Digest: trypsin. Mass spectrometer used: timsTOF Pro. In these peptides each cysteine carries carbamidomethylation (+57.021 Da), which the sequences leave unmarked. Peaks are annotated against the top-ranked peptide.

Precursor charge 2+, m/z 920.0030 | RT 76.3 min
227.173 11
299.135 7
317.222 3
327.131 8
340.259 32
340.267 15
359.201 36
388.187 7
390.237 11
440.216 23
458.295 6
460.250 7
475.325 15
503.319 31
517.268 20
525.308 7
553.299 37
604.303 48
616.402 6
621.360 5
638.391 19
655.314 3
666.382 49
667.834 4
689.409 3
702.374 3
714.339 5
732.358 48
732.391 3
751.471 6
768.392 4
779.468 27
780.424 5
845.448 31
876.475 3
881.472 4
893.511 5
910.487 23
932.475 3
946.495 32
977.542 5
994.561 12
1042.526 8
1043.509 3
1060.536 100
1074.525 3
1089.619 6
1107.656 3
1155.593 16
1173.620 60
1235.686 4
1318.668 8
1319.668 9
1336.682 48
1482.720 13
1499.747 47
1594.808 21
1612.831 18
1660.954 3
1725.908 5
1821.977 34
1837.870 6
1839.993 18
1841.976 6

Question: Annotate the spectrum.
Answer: y10 = 1060.536, y11 = 1173.620, b5 = 666.382, y12 = 1336.682, y6 = 604.303, y7 = 732.358, y13 = 1499.747, internal LIYY = 553.299, y3 = 359.201, y9 = 946.495, b3 = 340.259, y8 = 845.448, b4 = 503.319, b6 = 779.468, internal IYY = 440.216, y14-H2O = 1594.808, y5 = 517.268, a5 = 638.391, y14 = 1612.831, y11-H2O = 1155.593, a4 = 475.325, y13-NH3 = 1482.720, b8 = 994.561, internal LIY = 390.237, b2 = 227.173, y12-NH3 = 1319.668, y12-H2O = 1318.668, y10-H2O = 1042.526, internal YY = 327.131, y4 = 460.250, a6 = 751.471, b9-H2O = 1089.619, y15 = 1725.908, b7 = 893.511, b8-NH3 = 977.542, b10 = 1235.686, y10-NH3 = 1043.509, b9 = 1107.656, b7-NH3 = 876.475

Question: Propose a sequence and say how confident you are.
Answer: LLIYYINTLQSGTPSR (prob. 0.99)

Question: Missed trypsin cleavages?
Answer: There are none.

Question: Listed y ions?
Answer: y3, y4, y5, y6, y7, y8, y9, y10, y11, y12, y13, y14 and y15.

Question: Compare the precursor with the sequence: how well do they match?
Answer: Since the calculated m/z is 920.0042, the error works out to -1.3 ppm.

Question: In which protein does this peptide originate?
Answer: Ig-like domain-containing protein (A0A8C1UBP0, Cyprinus carpio), residues 74 to 89; it is shared, with other genes numbering 10.